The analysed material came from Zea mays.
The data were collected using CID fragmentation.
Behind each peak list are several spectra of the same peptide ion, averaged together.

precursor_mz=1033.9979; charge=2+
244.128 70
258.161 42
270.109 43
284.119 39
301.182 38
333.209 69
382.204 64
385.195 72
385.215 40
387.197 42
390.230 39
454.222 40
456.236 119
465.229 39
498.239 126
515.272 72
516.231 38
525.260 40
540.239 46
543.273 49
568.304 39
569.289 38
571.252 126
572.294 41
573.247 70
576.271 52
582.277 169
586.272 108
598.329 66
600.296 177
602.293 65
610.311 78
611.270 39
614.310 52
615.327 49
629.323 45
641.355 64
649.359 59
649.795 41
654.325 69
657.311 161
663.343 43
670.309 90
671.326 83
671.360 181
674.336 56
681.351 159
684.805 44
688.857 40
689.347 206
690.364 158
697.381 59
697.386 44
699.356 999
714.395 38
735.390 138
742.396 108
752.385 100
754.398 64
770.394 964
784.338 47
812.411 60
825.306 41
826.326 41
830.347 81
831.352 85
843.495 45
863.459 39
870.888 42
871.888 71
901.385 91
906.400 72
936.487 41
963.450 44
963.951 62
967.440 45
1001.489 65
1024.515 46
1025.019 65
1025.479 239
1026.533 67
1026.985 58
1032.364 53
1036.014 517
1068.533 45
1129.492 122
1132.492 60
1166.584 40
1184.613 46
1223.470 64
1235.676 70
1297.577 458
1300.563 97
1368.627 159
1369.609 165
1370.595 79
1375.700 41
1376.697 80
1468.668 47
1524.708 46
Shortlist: {"AALAESGVAPADLAC(cam)VC(cam)YTK": 0.99}
Modifications: carbamidomethylation on C15 and carbamidomethylation on C17; Chemical formula: C88H143N23O30S2; Calculated monoisotopic mass: 2065.9813 Da
Assignments: int SGV at 244.128; int PAD at 284.119; b5 at 456.236; a6 at 515.272; b6-H2O at 525.260; b6 at 543.273; y4 at 571.252; a7 at 572.294; b7-H2O at 582.277; b7 at 600.296; y5 at 670.309; a8 at 671.360; b8-H2O at 681.351; y12^2 at 684.805; b8 at 699.356; a9 at 742.396; b9-H2O at 752.385; b9 at 770.394; y6 at 830.347; y6 isotope at 831.352; y16^2 at 870.888; y7 at 901.385; y17^2 at 906.400; prec-NH3^2 at 1025.479; y9 at 1129.492; b13 at 1166.584; y11 at 1297.577; y12 at 1368.627; y12 isotope at 1369.609; y12 2nd isotope at 1370.595; y14 at 1524.708